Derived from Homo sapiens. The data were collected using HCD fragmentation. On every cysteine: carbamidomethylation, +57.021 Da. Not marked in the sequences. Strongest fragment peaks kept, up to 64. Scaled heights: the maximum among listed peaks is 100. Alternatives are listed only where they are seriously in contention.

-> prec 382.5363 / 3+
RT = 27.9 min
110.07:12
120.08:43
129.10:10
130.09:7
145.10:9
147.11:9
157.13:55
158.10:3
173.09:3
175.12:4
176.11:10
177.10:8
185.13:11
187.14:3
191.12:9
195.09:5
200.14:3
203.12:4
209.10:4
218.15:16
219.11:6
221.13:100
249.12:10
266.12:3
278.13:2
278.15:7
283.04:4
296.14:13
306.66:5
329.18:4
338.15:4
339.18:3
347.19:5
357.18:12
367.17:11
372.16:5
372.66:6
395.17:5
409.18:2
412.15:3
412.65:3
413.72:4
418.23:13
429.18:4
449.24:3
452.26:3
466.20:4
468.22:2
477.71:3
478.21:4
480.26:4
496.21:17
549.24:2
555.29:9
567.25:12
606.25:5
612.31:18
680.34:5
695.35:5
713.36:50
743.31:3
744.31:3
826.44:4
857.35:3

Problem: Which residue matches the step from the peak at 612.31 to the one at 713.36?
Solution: Gap: 101.05 | Match: threonine (T) | Residue mass: 101.05

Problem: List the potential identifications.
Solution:
* TFAITGHAEAK 0.99

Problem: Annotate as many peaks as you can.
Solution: a2+ at 221.13, internal AI-CO at 157.13, y7+ at 713.36, F immonium at 120.08, y6+ at 612.31, y2+ at 218.15, internal TGH at 296.14, y4+ at 418.23, H immonium at 110.07, y7++ at 357.18, internal TGHA at 367.17, internal AI at 185.13, y1-H2O+ at 129.10, b2+ at 249.12, y5+ at 555.29, y1+ at 147.11, internal FA-CO at 191.12, y1-NH3+ at 130.09, y5++ at 278.15, internal FA at 219.11, y6++ at 306.66, y3+ at 347.19, internal GHAE at 395.17, internal GH at 195.09, y7-H2O+ at 695.35, y8+ at 826.44, internal HA at 209.10, y8++ at 413.72, y3-H2O+ at 329.18, internal HAE at 338.15, y9++ at 449.24, internal GHA at 266.12, y2-H2O+ at 200.14, internal HAEA at 409.18, internal TGH-H2O at 278.13

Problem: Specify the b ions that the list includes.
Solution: b2.

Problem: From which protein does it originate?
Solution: Transcription factor BTF3 homolog 4 (BTF3L4, Q96K17), residues 82 to 92.